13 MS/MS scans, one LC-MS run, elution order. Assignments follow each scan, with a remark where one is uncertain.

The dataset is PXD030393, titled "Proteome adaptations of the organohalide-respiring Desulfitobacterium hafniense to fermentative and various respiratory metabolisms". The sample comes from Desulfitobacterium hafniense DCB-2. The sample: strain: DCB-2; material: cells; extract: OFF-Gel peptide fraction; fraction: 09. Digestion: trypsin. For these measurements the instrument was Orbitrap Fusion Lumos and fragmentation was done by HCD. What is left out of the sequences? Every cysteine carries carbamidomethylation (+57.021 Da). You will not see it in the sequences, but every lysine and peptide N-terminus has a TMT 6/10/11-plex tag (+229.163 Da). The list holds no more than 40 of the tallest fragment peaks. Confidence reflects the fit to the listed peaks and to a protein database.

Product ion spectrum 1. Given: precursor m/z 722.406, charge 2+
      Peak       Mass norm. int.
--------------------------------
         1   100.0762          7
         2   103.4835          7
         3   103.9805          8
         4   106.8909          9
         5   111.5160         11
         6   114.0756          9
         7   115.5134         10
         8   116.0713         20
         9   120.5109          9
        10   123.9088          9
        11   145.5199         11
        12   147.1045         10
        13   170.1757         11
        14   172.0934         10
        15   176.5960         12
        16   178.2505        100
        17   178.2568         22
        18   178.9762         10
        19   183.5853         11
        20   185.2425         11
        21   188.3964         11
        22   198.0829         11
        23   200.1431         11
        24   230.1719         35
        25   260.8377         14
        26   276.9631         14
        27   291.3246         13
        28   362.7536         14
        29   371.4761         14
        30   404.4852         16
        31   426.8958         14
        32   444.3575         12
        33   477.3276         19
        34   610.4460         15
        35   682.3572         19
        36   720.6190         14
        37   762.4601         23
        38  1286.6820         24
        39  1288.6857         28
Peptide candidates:
1) GGSNHGIDTK (prob. 60%)
Peaks accounted for: {"230.1719": "tag ion", "477.3276": "y2", "682.3572": "b5", "762.4601": "y5"}

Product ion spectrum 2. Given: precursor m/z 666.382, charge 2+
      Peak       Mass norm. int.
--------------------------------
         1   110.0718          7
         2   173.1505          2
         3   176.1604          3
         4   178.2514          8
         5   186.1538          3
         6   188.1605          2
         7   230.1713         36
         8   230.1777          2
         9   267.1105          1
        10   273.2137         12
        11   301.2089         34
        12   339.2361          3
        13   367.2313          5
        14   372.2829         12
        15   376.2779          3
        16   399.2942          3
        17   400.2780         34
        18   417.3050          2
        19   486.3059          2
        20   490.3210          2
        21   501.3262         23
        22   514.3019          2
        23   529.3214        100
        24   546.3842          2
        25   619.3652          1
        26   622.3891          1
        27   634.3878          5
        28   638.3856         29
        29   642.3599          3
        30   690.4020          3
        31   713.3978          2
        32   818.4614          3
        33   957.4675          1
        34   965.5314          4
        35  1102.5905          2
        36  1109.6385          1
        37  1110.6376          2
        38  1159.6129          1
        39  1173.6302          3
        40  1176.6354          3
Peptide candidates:
1) HFQAENK (prob. 90%)
Theoretical neutral mass: 1330.7399 Da; Intensity explained: 21%; Order not shown by the fragments: none
Peaks accounted for: {"110.0718": "imm H", "230.1713": "tag ion", "339.2361": "a1", "367.2313": "b1", "376.2779": "y1", "486.3059": "a2", "490.3210": "y2", "514.3019": "b2", "619.3652": "y3", "642.3599": "b3", "690.4020": "y4", "713.3978": "b4", "818.4614": "y5", "965.5314": "y6"}

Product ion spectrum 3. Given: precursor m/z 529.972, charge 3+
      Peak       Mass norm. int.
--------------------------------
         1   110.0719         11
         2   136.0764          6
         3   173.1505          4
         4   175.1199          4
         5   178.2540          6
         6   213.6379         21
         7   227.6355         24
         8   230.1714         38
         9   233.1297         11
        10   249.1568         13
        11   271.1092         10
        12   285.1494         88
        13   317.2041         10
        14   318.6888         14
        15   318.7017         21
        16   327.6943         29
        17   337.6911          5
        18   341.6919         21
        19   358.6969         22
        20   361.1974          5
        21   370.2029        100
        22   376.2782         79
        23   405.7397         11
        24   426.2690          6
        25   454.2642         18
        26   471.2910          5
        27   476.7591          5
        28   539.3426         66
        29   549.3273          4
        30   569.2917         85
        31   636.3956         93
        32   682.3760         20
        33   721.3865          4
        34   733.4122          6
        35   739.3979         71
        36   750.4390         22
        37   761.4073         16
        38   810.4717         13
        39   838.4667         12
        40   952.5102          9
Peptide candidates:
1) SHDLGVNPYK (prob. 99%)
Theoretical neutral mass: 1586.8822 Da; Intensity explained: 83%; Order not shown by the fragments: none
Peaks accounted for: {"110.0719": "imm H", "136.0764": "imm Y", "227.6355": "b2^2+", "230.1714": "tag ion", "285.1494": "b3^2+", "317.2041": "b1", "318.7017": "y3^2+", "341.6919": "b4^2+", "361.1974": "b5-H2O^2+", "370.2029": "b5^2+", "376.2782": "y1", "426.2690": "a2", "454.2642": "b2", "476.7591": "b7^2+", "539.3426": "y2", "569.2917": "b3", "636.3956": "y3", "682.3760": "b4", "721.3865": "b5-H2O", "733.4122": "y4-NH3", "739.3979": "b5", "750.4390": "y4", "810.4717": "a6", "838.4667": "b6", "952.5102": "b7"}

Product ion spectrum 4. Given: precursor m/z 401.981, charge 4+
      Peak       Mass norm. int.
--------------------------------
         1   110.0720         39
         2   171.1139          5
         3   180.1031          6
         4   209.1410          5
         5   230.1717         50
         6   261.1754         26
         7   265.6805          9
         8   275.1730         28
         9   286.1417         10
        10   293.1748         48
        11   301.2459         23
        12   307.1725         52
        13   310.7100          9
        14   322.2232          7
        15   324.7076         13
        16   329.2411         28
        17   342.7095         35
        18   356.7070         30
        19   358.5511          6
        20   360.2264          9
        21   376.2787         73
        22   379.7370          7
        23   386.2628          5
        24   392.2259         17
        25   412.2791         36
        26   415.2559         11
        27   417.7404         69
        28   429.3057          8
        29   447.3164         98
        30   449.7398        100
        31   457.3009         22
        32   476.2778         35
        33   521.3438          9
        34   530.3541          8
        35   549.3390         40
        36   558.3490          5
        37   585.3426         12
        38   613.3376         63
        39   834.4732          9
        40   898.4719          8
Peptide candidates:
1) VM(ox)HVADLM(ox)AK (prob. 99%)
Theoretical neutral mass: 1603.8832 Da; Intensity explained: 69%; Order not shown by the fragments: L7-M8
Peaks accounted for: {"110.0720": "imm H", "171.1139": "int VA", "230.1717": "tag ion", "286.1417": "int VAD", "301.2459": "a1", "307.1725": "b3^2+", "329.2411": "b1", "356.7070": "b4^2+", "376.2787": "y1", "392.2259": "b5^2+", "412.2791": "b2-CH4SO", "429.3057": "y2-H2O", "447.3164": "y2", "449.7398": "b6^2+", "476.2778": "b2", "530.3541": "y3-CH4SO", "549.3390": "b3-CH4SO", "585.3426": "a3", "613.3376": "b3", "834.4732": "b6-CH4SO", "898.4719": "b6"}

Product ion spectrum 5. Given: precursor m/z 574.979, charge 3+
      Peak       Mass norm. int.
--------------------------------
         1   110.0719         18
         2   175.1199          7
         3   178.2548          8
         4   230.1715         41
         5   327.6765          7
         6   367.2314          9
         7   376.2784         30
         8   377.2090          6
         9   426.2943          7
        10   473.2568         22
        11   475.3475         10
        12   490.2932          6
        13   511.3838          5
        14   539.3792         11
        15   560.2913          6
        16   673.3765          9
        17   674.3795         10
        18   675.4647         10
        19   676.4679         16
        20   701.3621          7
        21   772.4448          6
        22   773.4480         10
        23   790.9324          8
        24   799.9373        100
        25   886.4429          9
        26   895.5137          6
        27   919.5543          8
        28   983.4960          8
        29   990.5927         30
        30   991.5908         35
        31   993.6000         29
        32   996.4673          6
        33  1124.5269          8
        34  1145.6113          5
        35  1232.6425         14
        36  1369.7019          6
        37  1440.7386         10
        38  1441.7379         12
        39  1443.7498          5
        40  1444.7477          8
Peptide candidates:
1) M(ox)IIHPGQVEPSNR (prob. 99%)
Theoretical neutral mass: 1721.9086 Da; Intensity explained: 21%; Order not shown by the fragments: I3-H4, G6-Q7, V8-N12
Peaks accounted for: {"110.0719": "imm H", "175.1199": "y1", "230.1715": "tag ion", "377.2090": "b1", "426.2943": "b2-CH4SO", "490.2932": "b2", "539.3792": "b3-CH4SO", "701.3621": "y6", "886.4429": "y8", "983.4960": "y9"}

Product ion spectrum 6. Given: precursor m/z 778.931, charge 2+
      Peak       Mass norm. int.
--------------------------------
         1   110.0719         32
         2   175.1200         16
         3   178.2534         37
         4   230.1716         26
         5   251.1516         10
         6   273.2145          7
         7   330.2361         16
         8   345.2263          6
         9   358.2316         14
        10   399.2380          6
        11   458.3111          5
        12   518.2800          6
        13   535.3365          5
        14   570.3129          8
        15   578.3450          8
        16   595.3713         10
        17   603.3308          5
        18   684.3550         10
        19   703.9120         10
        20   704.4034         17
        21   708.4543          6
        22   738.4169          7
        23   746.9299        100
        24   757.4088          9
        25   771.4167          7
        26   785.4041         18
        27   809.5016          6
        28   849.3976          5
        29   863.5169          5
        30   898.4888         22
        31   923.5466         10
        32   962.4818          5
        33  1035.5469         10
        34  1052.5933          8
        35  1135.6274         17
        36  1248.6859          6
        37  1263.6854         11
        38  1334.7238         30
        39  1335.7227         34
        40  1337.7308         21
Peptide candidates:
1) QM(ox)ENTIHLGLR (prob. 99%)
Theoretical neutral mass: 1555.8344 Da; Intensity explained: 61%; Order not shown by the fragments: G9-L10
Peaks accounted for: {"110.0719": "imm H", "175.1200": "y1", "230.1716": "tag ion", "330.2361": "a1", "345.2263": "y3", "358.2316": "b1", "458.3111": "y4", "518.2800": "y9-NH3^2+", "570.3129": "b3-CH4SO", "578.3450": "y5-NH3", "595.3713": "y5", "684.3550": "b4-CH4SO", "708.4543": "y6", "746.9299": "precursor-CH4SO^2+", "785.4041": "b5-CH4SO", "809.5016": "y7", "849.3976": "b5", "898.4888": "b6-CH4SO", "923.5466": "y8", "962.4818": "b6", "1035.5469": "b7-CH4SO", "1052.5933": "y9", "1135.6274": "y10-CH4SO"}

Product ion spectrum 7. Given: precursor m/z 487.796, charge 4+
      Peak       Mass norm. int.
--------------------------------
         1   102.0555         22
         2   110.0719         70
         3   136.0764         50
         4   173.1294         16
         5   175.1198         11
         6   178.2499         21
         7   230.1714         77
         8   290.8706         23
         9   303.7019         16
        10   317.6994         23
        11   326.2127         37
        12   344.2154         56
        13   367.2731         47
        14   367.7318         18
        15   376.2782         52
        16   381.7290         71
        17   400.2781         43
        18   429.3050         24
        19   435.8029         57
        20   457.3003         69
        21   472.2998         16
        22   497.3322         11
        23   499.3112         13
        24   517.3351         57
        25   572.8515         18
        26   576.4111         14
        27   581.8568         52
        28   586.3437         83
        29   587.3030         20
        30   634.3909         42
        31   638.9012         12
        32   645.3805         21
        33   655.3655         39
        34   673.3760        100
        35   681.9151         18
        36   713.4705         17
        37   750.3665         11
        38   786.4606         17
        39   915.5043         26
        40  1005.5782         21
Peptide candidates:
1) NLESIEYHKK (prob. 99%)
Theoretical neutral mass: 1947.1398 Da; Intensity explained: 69%; Order not shown by the fragments: none
Peaks accounted for: {"102.0555": "imm E", "110.0719": "imm H", "136.0764": "imm Y", "230.1714": "tag ion", "290.8706": "y3^3+", "344.2154": "b1", "367.2731": "y2^2+", "376.2782": "y1", "429.3050": "a2", "435.8029": "y3^2+", "457.3003": "b2", "517.3351": "y4^2+", "572.8515": "y5-H2O^2+", "581.8568": "y5^2+", "586.3437": "b3", "645.3805": "a4", "655.3655": "b4-H2O", "673.3760": "b4", "681.9151": "y7^2+", "786.4606": "b5", "915.5043": "b6"}

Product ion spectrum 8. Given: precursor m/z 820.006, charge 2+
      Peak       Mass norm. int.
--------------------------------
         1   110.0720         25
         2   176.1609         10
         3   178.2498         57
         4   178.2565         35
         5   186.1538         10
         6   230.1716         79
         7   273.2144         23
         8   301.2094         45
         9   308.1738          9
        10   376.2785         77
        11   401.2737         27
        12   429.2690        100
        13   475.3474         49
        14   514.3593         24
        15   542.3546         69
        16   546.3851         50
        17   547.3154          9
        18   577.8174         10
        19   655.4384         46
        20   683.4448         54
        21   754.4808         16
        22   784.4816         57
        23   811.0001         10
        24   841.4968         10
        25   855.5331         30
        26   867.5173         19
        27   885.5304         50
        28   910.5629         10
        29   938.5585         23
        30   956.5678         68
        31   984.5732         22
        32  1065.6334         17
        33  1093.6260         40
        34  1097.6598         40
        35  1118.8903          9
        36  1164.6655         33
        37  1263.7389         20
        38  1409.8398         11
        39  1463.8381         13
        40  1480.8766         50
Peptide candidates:
1) AQIIETAHAVK (prob. 99%)
Theoretical neutral mass: 1637.9870 Da; Intensity explained: 83%; Order not shown by the fragments: none
Peaks accounted for: {"110.0720": "imm H", "230.1716": "tag ion", "273.2144": "a1", "301.2094": "b1", "308.1738": "int HAV", "376.2785": "y1", "401.2737": "a2", "429.2690": "b2", "475.3474": "y2", "514.3593": "a3", "542.3546": "b3", "546.3851": "y3", "547.3154": "b8^2+", "655.4384": "b4", "683.4448": "y4", "754.4808": "y5", "784.4816": "b5", "811.0001": "precursor-H2O^2+", "855.5331": "y6", "867.5173": "b6-H2O", "885.5304": "b6", "938.5585": "b7-H2O", "956.5678": "b7", "984.5732": "y7", "1065.6334": "a8", "1093.6260": "b8", "1097.6598": "y8", "1164.6655": "b9", "1263.7389": "b10"}

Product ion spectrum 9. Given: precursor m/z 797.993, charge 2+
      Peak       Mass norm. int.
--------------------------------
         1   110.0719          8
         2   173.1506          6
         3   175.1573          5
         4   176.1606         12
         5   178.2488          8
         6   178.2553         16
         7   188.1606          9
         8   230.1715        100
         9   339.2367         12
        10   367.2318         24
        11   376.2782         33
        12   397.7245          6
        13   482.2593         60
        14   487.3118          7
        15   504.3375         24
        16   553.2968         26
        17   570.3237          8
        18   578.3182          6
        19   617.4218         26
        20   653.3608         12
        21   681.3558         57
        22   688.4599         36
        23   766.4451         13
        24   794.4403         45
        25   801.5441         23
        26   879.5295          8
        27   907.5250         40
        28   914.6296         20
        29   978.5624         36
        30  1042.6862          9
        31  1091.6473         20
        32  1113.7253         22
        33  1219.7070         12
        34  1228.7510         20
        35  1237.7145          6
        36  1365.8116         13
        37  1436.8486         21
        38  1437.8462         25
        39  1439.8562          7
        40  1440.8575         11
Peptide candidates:
1) HDAQLLALQK (prob. 99%)
Theoretical neutral mass: 1593.9608 Da; Intensity explained: 82%; Order not shown by the fragments: none
Peaks accounted for: {"110.0719": "imm H", "230.1715": "tag ion", "339.2367": "a1", "367.2318": "b1", "376.2782": "y1", "397.7245": "b5^2+", "482.2593": "b2", "487.3118": "y2-NH3", "504.3375": "y2", "553.2968": "b3", "617.4218": "y3", "653.3608": "a4", "681.3558": "b4", "688.4599": "y4", "766.4451": "a5", "794.4403": "b5", "801.5441": "y5", "879.5295": "a6", "907.5250": "b6", "914.6296": "y6", "978.5624": "b7", "1042.6862": "y7", "1091.6473": "b8", "1113.7253": "y8", "1219.7070": "b9", "1228.7510": "y9"}

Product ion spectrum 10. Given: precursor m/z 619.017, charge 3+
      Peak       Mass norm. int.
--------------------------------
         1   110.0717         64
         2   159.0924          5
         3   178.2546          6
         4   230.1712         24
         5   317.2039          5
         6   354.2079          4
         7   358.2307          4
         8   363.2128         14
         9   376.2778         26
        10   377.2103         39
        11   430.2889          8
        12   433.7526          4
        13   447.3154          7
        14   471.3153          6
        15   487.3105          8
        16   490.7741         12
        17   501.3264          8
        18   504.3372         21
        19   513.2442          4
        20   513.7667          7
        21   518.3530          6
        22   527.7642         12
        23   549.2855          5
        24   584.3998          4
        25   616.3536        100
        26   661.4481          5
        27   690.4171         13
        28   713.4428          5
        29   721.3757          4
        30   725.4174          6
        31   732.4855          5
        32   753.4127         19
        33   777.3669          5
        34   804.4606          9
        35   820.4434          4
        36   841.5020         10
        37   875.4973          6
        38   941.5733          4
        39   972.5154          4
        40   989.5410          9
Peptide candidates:
1) SLADHINANWQK (prob. 99%)
Theoretical neutral mass: 1854.0154 Da; Intensity explained: 76%; Order not shown by the fragments: none
Peaks accounted for: {"110.0717": "imm H", "159.0924": "imm W", "230.1712": "tag ion", "317.2039": "b1", "376.2778": "y1", "377.2103": "b5^2+", "430.2889": "b2", "433.7526": "b6^2+", "487.3105": "y2-NH3", "490.7741": "b7^2+", "501.3264": "b3", "504.3372": "y2", "616.3536": "b4", "690.4171": "y3", "725.4174": "a5", "753.4127": "b5", "804.4606": "y4", "875.4973": "y5", "972.5154": "y6-NH3", "989.5410": "y6"}

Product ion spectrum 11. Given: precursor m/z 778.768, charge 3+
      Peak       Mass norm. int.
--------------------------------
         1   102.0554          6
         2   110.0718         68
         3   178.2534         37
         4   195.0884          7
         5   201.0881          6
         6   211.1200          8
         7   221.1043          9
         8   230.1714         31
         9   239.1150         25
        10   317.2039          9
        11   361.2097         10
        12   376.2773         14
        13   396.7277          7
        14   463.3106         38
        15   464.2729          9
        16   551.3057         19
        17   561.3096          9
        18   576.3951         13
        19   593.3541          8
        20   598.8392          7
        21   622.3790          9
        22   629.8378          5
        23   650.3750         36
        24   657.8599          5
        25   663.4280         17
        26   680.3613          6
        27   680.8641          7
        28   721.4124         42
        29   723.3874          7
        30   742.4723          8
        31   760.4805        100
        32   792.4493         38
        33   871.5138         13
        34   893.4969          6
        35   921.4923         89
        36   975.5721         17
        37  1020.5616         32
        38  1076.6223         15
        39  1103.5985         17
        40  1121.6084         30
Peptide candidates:
1) SFSVAAEVTHTSQPSISK (prob. 99%)
Theoretical neutral mass: 2333.2633 Da; Intensity explained: 88%; Order not shown by the fragments: S12-Q13
Peaks accounted for: {"102.0554": "imm E", "110.0718": "imm H", "201.0881": "int AE", "211.1200": "int TH-CO", "221.1043": "int TH-H2O", "230.1714": "tag ion", "239.1150": "int TH", "317.2039": "b1", "376.2773": "y1", "463.3106": "y2", "464.2729": "b2", "551.3057": "b3", "576.3951": "y3", "622.3790": "a4", "629.8378": "b10^2+", "650.3750": "b4", "663.4280": "y4", "680.3613": "b11^2+", "680.8641": "b11^2+ iso1", "721.4124": "b5", "742.4723": "y5-H2O", "760.4805": "y5", "792.4493": "b6", "871.5138": "y6-NH3", "893.4969": "a7", "921.4923": "b7", "975.5721": "y7", "1020.5616": "b8", "1076.6223": "y8", "1103.5985": "b9-H2O", "1121.6084": "b9"}

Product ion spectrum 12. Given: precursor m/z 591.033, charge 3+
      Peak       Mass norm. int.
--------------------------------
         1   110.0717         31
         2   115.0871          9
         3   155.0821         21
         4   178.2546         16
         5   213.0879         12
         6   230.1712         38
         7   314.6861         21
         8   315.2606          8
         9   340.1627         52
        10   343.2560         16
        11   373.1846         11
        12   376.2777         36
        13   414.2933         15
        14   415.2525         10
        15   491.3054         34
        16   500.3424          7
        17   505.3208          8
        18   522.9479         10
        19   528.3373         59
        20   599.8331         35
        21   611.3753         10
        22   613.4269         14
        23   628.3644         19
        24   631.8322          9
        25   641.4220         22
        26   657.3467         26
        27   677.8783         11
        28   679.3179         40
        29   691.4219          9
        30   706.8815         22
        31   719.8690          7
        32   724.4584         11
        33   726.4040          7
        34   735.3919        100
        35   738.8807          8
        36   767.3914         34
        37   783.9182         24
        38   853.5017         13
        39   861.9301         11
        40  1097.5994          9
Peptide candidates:
1) GQPVLVGTVSVEK (prob. 90%)
Theoretical neutral mass: 1770.0657 Da; Intensity explained: 14%; Order not shown by the fragments: G1-Q2, P3-V4, V6-V9, S10-V11
Peaks accounted for: {"230.1712": "tag ion", "376.2777": "y1", "415.2525": "b2", "505.3208": "y2", "611.3753": "b4", "691.4219": "y4", "724.4584": "b5"}

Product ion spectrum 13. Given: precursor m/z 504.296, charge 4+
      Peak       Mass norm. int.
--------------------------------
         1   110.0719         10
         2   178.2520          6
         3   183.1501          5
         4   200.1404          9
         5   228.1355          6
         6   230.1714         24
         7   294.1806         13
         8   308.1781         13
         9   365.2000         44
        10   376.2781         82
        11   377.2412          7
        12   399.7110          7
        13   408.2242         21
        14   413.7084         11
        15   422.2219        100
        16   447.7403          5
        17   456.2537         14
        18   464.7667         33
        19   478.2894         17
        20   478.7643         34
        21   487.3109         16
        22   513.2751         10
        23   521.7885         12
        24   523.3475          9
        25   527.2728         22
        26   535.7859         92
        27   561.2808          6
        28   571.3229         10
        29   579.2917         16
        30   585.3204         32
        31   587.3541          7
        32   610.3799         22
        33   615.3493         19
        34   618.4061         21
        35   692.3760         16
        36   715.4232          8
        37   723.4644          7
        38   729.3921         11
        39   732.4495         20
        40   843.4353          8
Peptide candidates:
1) FTHNNINVLNLEK (prob. 99%)
Theoretical neutral mass: 2013.1413 Da; Intensity explained: 74%; Order not shown by the fragments: L11-E12
Peaks accounted for: {"110.0719": "imm H", "200.1404": "int NI-CO", "228.1355": "int NI", "230.1714": "tag ion", "308.1781": "b3^2+", "365.2000": "b4^2+", "376.2781": "y1", "377.2412": "b1", "413.7084": "b5-NH3^2+", "422.2219": "b5^2+", "478.2894": "b2", "478.7643": "b6^2+", "487.3109": "y2-H2O", "527.2728": "b7-NH3^2+", "535.7859": "b7^2+", "585.3204": "b8^2+", "587.3541": "a3", "615.3493": "b3", "618.4061": "y3", "715.4232": "y4-NH3", "729.3921": "b4", "732.4495": "y4", "843.4353": "b5"}